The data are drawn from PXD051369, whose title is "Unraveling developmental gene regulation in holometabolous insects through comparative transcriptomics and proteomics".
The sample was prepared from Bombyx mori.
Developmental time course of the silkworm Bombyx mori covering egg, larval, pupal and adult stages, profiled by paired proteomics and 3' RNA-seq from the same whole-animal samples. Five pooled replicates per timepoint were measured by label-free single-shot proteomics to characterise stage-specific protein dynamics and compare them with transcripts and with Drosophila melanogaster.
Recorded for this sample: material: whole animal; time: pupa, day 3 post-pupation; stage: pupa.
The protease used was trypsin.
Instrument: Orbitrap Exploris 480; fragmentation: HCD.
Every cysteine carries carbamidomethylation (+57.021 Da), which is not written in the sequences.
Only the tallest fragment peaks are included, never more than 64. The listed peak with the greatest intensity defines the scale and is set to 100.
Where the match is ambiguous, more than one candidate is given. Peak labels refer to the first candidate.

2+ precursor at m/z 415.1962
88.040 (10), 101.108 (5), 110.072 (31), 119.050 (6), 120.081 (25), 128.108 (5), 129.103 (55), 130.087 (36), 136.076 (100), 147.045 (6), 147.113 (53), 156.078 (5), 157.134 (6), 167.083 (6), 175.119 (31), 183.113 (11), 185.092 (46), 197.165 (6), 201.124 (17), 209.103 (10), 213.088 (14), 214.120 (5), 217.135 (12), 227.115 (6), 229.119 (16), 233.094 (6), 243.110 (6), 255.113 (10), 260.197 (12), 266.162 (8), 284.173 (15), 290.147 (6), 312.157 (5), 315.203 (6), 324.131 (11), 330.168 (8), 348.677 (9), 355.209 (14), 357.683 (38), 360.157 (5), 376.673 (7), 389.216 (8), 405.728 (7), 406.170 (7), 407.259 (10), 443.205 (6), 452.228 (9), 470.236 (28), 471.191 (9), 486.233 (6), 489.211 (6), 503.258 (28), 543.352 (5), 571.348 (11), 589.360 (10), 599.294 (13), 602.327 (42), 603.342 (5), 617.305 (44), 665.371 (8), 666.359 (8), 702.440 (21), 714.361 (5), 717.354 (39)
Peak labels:
147.113 → y1 +K
284.173 → y2 +H
355.209 → y3 +A
470.236 → y4 +D
617.305 → y5 +F
714.361 → y6 +P
357.683 → y6²⁺
213.088 → b2 +DP
360.157 → b3 +F
129.103 → y1-H2O
130.087 → y1-NH3
266.162 → y2-H2O
452.228 → y4-H2O
599.294 → y5-H2O
348.677 → y6-H2O²⁺
88.040 → a1
185.092 → a2
324.131 → int(DAH)
101.108 → imm. K
110.072 → imm. H
120.081 → imm. F
Peptide call: DPFDAHK
Confidence: 0.99
Chemical formula: C37H52N10O12
Theoretical neutral mass: 828.3766 Da
Error: +1.5 ppm
Intensity explained: 46%
Cleavages seen: 6 of 6
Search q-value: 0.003
Measured neutral mass: 828.378 Da
Stretches of unproven order: none